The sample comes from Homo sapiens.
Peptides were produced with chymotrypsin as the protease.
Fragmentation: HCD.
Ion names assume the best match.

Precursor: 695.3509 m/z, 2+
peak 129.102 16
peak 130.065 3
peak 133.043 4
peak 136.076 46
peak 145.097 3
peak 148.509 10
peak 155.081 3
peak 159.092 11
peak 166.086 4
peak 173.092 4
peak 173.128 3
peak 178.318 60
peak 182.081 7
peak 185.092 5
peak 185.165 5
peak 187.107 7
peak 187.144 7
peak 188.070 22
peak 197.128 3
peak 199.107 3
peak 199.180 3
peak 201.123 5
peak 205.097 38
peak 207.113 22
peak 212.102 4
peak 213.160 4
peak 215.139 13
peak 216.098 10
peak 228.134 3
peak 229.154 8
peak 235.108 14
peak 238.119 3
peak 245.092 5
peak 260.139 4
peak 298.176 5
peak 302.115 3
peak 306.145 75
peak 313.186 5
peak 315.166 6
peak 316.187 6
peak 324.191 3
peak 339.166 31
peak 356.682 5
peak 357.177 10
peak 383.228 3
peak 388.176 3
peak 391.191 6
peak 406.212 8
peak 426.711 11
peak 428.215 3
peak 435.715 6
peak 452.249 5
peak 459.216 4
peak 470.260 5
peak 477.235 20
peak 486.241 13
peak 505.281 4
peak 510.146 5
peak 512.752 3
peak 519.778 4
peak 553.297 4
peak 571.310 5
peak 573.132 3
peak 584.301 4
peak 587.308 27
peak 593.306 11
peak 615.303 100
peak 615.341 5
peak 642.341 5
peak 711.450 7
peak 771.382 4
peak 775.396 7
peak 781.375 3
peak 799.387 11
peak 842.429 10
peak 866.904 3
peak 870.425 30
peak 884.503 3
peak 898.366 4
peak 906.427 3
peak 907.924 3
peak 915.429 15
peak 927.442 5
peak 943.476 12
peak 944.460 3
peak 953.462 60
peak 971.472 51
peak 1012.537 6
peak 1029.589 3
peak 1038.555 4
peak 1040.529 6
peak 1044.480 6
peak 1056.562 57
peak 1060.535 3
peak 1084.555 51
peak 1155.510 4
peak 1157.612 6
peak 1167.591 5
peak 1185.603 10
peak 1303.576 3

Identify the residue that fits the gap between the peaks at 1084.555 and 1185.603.
The distance between the peaks is 101.048, which fits the residue mass of threonine (T), 101.048.

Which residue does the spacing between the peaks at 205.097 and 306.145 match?
Gap 101.048: threonine (T), residue mass 101.048.

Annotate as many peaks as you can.
205.097 [y1]; 306.145 [y2]; 775.396 [y7]; 615.341 [y12++]; 388.176 [b3]; 459.216 [b4]; 615.303 [b6]; 356.682 [b7++]; 799.387 [b8]; 870.425 [b9]; 435.715 [b9++]; 971.472 [b10]; 486.241 [b10++]; 1084.555 [b11]; 1185.603 [b12]; 593.306 [b12++]; 781.375 [b8-H2O]; 391.191 [b8-H2O++]; 426.711 [b9-H2O++]; 953.462 [b10-H2O]; 477.235 [b10-H2O++]; 1167.591 [b12-H2O]; 584.301 [b12-H2O++]; 133.043 [a1]; 587.308 [a6]; 842.429 [a9]; 943.476 [a10]; 1056.562 [a11]; 1157.612 [a12]; 145.097 [internal AT-CO]; 155.081 [internal AT-H2O]; 173.092 [internal AT]; 185.092 [internal PS]; 187.144 [internal TI-CO]; 197.128 [internal VP]; 215.139 [internal TI]; 228.134 [internal AGV]; 298.176 [internal TIT-H2O]; 316.187 [internal TIT]; 357.177 [internal PSAT]; 470.260 [internal PSATI]; 571.310 [internal PSATIT]; 159.092 [imm W]

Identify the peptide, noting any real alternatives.
  C[Carbamidomethyl]RAAGVPSATITW (very strong)

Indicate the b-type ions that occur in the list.
b3, b4, b6, b7, b8, b9, b10, b11 and b12.

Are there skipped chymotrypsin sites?
No.

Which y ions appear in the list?
y1, y2, y7 and y12.

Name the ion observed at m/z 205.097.
m/z 205.097 represents y1, namely the last residue (W), charge 1+.